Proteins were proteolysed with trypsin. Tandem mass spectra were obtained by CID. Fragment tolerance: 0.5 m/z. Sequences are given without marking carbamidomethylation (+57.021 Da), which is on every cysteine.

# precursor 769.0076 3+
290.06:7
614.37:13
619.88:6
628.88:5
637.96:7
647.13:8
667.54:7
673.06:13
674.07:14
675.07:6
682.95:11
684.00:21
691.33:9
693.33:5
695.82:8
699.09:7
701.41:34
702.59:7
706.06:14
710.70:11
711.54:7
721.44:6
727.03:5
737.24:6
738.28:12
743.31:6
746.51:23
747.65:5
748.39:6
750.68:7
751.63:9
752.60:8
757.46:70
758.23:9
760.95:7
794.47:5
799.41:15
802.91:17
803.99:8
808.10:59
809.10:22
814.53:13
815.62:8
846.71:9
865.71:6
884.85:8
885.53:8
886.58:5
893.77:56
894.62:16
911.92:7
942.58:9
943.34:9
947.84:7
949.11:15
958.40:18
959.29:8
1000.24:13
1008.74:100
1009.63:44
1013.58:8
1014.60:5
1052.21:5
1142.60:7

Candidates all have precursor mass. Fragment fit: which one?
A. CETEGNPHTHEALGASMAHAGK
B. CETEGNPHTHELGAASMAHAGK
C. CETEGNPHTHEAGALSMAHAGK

C, that is, CETEGNPHTHEAGALSMAHAGK. b and y ions that find a matching peak: 16 for A, 15 for B and 20 for C.

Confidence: high
Fragment assignments: 290.06: b2, 614.37: y6, 647.13: b11++, 691.33: b6, 701.41: y7, 702.59: y7 isotope, 710.70: b13++, 746.51: b14++, 802.91: b15++, 808.10: y16++, 814.53: y8, 815.62: y8 isotope, 846.71: b16++, 885.53: y9, 886.58: y9 isotope, 893.77: y18++, 911.92: b17++, 942.58: y10, 949.11: y19-H2O++, 958.40: y19++, 1008.74: y20++, 1013.58: y11, 1014.60: y11 isotope, 1142.60: y12